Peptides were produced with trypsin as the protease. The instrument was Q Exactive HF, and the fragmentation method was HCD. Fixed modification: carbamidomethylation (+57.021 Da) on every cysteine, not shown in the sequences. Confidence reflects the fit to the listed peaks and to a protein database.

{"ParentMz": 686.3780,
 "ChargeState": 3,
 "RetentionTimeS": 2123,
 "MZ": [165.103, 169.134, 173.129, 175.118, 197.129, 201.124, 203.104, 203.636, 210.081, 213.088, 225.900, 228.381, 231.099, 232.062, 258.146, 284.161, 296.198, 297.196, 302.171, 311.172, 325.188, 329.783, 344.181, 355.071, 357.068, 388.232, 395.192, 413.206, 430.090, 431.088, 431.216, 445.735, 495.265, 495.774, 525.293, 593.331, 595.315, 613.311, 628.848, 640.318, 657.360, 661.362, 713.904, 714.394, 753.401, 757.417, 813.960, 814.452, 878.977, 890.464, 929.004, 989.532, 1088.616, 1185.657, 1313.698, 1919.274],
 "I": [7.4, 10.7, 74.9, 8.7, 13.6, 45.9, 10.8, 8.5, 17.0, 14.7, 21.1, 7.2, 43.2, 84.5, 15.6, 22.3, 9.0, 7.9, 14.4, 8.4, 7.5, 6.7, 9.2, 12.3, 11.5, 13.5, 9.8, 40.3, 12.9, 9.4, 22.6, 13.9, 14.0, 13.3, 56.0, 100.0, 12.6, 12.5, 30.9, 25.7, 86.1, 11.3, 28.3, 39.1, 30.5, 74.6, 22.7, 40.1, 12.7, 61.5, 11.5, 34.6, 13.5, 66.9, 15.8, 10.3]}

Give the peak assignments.
593.331 = y(11)++, 657.360 = y(13)++, 173.129 = a(2), 757.417 = y(15)++, 1185.657 = y(11), 890.464 = y(8), 525.293 = y(5), 201.124 = b(2), 231.099 = int(TE), 413.206 = b(4)-H2O, 989.532 = y(9), 628.848 = y(12)++, 753.401 = y(7), 713.904 = y(14)++, 640.318 = y(6), 813.960 = y(16)++, 431.216 = b(4), 284.161 = b(3)-H2O, 1313.698 = y(13), 258.146 = int(SIG), 213.088 = int(TE-H2O), 302.171 = b(3), 495.265 = y(9)++, 445.735 = y(8)++, 197.129 = int(PV), 388.232 = y(4), 929.004 = y(18)++, 203.104 = int(TE-CO), 169.134 = int(PV-CO), 344.181 = int(LTE), 296.198 = int(PVV), 175.118 = y(1), 325.188 = int(GAPV)

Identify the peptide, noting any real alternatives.
SLTELSIGAPVVHIDHGVGR - near certain